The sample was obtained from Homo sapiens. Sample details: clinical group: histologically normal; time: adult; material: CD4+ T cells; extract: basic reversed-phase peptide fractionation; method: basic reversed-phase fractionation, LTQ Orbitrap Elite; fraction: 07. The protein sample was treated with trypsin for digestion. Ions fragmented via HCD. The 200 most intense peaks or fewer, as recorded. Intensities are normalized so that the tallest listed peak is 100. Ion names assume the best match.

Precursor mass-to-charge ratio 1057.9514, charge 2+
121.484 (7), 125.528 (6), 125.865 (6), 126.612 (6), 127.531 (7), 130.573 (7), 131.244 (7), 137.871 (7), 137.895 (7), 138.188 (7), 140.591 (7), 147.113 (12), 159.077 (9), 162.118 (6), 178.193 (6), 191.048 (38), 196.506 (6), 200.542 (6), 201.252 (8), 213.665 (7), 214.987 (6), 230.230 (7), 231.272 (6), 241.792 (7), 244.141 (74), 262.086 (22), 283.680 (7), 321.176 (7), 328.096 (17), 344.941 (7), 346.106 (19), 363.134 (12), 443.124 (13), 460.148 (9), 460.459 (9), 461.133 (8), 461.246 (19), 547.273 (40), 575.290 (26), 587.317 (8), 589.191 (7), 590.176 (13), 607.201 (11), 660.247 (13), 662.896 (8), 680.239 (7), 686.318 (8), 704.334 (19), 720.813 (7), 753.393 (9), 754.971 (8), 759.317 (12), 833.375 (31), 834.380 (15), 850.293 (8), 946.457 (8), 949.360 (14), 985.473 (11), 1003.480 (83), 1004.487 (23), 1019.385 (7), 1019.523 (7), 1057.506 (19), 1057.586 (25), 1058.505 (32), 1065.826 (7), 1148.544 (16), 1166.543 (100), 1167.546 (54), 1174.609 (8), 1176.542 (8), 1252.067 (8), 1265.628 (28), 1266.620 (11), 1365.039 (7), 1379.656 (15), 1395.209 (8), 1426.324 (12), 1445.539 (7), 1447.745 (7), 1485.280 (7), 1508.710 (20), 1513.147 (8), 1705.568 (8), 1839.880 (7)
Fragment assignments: [(1166.543, "y10"), (1003.480, "y9"), (244.141, "y2-H2O"), (1167.546, "y10 13C"), (191.048, "b1"), (833.375, "y7"), (575.290, "y5"), (1004.487, "y9 13C"), (262.086, "b2"), (1508.710, "y13"), (461.246, "y4"), (704.334, "y6"), (1148.544, "y10-H2O"), (1379.656, "y12"), (834.380, "y7 13C"), (949.360, "b8"), (363.134, "b3"), (607.201, "b5"), (985.473, "y9-H2O"), (460.148, "b4-H2O"), (850.293, "b7"), (946.457, "y8"), (686.318, "y6-H2O"), (589.191, "b5-H2O")]
Candidates:
1. (+43.01)-M(+15.99)ATDEENVYGLEENAQSR	99%
Theoretical neutral mass: 2113.8858 Da | Precursor mass error: +1.1 ppm | Intensity explained: 52% | Taxon: Homo sapiens | Residues the ladder does not order: D4-E5, A15-R18